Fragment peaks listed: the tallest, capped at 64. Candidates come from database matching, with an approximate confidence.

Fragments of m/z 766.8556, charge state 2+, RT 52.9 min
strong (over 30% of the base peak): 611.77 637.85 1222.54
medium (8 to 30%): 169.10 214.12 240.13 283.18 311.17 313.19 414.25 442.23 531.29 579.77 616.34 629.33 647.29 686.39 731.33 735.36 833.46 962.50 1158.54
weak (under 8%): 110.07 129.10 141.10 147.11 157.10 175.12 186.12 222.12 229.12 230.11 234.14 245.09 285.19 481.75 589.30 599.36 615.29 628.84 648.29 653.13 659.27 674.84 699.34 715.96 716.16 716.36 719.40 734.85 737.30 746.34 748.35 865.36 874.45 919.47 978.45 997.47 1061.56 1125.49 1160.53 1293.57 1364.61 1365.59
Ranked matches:
- APAAPM[Oxidation]IQC[Carbamidomethyl]ELC[Carbamidomethyl]R - confident
Mods: oxidation on M6, carbamidomethylation on C9 and carbamidomethylation on C12
Elemental formula: C62H105N19O20S3
Calculated monoisotopic mass: 1531.6945 Da
Precursor mass error: +1.4 ppm
Matched intensity: 42%
Peak assignments:
m/z 141.10: a2
m/z 169.10: b2
m/z 175.12: y1
m/z 222.12: b3-H2O
m/z 240.13: b3
m/z 283.18: a4
m/z 311.17: b4
m/z 579.77: y9-CH4SO++
m/z 611.77: y9++
m/z 615.29: y10-CH4SO++
m/z 647.29: y10++
m/z 699.34: y12-CH4SO++
m/z 731.33: y12++
m/z 737.30: y5
m/z 865.36: y6
m/z 978.45: y7
m/z 1125.49: y8
m/z 1158.54: y9-CH4SO
m/z 1222.54: y9
m/z 1293.57: y10
m/z 1364.61: y11

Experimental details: Organism of origin: Homo sapiens. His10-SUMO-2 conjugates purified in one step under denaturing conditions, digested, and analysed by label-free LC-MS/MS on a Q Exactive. Experimental condition: strain: U2OS; treatment: hydroxyurea; time: 24 h; extract: His10-SUMO-2 conjugate purification (denaturing). The digesting enzyme was trypsin. Fragmentation was done with HCD.